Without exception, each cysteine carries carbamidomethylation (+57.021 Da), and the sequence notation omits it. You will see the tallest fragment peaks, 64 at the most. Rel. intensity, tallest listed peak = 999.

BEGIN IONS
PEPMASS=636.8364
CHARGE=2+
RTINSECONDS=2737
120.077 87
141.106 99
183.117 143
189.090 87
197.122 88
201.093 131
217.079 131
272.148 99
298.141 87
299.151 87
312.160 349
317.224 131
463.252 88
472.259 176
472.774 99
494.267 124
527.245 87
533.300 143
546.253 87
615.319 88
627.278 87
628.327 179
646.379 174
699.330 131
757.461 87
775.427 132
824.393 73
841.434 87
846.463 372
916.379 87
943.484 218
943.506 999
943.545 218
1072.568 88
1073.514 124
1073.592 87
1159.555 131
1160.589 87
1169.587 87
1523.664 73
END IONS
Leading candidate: LSEPAEITDAVK
P(correct): 99%
PTMs: none | Molecular formula: C55H93N13O21 | Theoretical neutral mass: 1271.6609 Da | Mass error: -2.1 ppm | Matched intensity: 53% | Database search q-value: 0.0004
Peak labels: y3 +AVK at 317.224, y5 +TD at 533.300, y6 +I at 646.379, y7 +E at 775.427, y8 +A at 846.463, y9 +P at 943.506, y9^2+ at 472.259, y10 +E at 1072.568, b8 at 841.434, y9-H2O^2+ at 463.252, b2-H2O at 183.117, b3-H2O at 312.160, prec-NH3^2+ at 628.327, internal EPA at 298.141

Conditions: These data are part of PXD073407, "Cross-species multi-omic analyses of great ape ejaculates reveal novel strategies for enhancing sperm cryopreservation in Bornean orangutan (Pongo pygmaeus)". Species listed for the study: Pan troglodytes and Pongo pygmaeus. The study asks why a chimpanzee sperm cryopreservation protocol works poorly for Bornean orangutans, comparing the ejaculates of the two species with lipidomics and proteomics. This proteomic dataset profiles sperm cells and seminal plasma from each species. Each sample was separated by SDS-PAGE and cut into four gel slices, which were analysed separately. Recorded for this sample: material: seminal plasma. Digestion enzyme: trypsin. Source instrument: Orbitrap Fusion.